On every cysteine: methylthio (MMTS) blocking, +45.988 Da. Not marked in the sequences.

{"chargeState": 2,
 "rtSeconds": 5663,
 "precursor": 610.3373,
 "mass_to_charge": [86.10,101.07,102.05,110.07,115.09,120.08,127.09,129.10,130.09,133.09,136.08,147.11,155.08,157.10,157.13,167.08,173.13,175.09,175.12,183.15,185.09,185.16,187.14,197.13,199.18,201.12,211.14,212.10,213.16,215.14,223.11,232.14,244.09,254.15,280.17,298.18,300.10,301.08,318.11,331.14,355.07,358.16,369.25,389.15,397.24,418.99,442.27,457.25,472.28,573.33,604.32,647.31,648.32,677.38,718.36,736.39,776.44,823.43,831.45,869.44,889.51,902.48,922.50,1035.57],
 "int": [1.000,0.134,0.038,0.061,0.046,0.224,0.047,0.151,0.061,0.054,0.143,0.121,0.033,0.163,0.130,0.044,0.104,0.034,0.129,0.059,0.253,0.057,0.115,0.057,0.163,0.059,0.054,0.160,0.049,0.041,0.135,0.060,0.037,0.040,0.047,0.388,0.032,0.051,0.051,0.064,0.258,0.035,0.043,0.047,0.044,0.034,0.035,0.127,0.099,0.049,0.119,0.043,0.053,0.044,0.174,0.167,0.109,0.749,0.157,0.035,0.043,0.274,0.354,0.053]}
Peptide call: SPLVSYTPSLR
ID confidence: 0.99
PTMs: none
Chemical formula: C55H90N14O17
Calculated mass: 1218.6608 Da
Mass error: -0.6 ppm
Cleavages seen: 7 of 10
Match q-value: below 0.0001
Protein match: Altered inheritance of mitochondria protein 44 (AIM44, Q99299)
Location: 407-417
Neutral mass: 1218.660 Da
Residues whose order the peaks leave open: S1-P2, P8-L10
Fragment ions:
m/z 86.10: imm. L/I
m/z 136.08: imm. Y
m/z 157.10: a(2)
m/z 167.08: b(2)-H2O
m/z 173.13: int. SL-CO
m/z 175.12: y(1)
m/z 183.15: int. PL-CO
m/z 185.09: b(2)
m/z 185.16: int. LV-CO
m/z 201.12: int. SL
m/z 211.14: int. PL
m/z 213.16: int. LV
m/z 280.17: b(3)-H2O
m/z 298.18: b(3)
m/z 369.25: a(4)
m/z 397.24: b(4)
m/z 472.28: y(4)
m/z 573.33: y(5)
m/z 736.39: y(6)
m/z 823.43: y(7)
m/z 922.50: y(8)
m/z 1035.57: y(9)

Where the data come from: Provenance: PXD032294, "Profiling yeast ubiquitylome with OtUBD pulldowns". Organism(s): Saccharomyces cerevisiae. Experimental condition: material: whole cell lysate, affinity pulldown eluate; medium: YPD; time: mid-exponential phase. Protein cleavage by trypsin. The mass spectrometer was Q Exactive.